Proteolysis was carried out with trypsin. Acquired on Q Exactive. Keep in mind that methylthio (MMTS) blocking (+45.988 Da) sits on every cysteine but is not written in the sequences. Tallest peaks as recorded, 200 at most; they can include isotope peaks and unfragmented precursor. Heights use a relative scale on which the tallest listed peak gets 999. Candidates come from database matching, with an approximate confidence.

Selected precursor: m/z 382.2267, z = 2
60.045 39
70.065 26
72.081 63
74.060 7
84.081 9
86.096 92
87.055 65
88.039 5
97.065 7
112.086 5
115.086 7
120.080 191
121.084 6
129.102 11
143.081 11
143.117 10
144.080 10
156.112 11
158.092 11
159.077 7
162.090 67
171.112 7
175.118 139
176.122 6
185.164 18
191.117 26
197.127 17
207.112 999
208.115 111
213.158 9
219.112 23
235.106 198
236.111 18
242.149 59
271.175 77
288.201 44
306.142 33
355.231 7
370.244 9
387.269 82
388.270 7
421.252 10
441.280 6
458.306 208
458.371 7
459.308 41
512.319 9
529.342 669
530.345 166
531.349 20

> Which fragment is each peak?
207.112 → a2
529.342 → y5
458.306 → y4
235.106 → b2
120.080 → immonium F
530.345 → y5 isotope
175.118 → y1
208.115 → a2 isotope
86.096 → immonium L/I
387.269 → y3
271.175 → y2-NH3
72.081 → immonium V
242.149 → internal AAV
288.201 → y2
459.308 → y4 isotope
60.045 → a1
306.142 → b3
191.117 → internal FA-CO
219.112 → internal FA
531.349 → y5 2nd isotope
236.111 → b2 isotope
185.164 → internal VI-CO
158.092 → y1-NH3
143.081 → internal AA
143.117 → internal AV-CO
512.319 → y5-NH3
213.158 → internal VI
370.244 → y3-NH3
388.270 → y3 isotope
115.086 → internal AA-CO
355.231 → internal AAVI
171.112 → internal AV
441.280 → y4-NH3
176.122 → y1 isotope
121.084 → immonium F isotope
112.086 → immonium R-NH3

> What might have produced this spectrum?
{"SFAAVIR": "confident, 99%"}

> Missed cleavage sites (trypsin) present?
No, none.